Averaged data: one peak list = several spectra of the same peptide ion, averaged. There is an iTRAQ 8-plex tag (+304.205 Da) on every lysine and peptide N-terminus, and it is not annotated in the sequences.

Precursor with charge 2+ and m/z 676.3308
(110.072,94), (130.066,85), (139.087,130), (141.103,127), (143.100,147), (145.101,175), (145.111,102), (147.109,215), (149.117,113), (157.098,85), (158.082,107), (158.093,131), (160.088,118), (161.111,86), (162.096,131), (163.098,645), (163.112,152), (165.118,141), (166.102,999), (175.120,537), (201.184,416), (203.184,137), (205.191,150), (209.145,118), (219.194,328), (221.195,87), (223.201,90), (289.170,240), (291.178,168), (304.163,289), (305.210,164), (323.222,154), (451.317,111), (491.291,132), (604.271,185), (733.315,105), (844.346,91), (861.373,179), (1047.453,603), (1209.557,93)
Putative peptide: WQEGNEER, almost certain
Molecular formula: C50[13C]7H86N17[15N]O20
Explained intensity: 22%
Cleavages seen: 5 of 7
Protein: Phosphoribosylformylglycinamidine synthase (purL, P15254)
Organism: Escherichia coli
Peaks accounted for: y1-NH3 = 158.09 | y1 = 175.12 | y2 = 304.16 | whole tag = 305.21 | b1 = 491.29 | y5 = 604.27 | y6 = 733.32 | y7-NH3 = 844.35 | y7 = 861.37

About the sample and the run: Origin (species): Escherichia coli. Fragmented using HCD.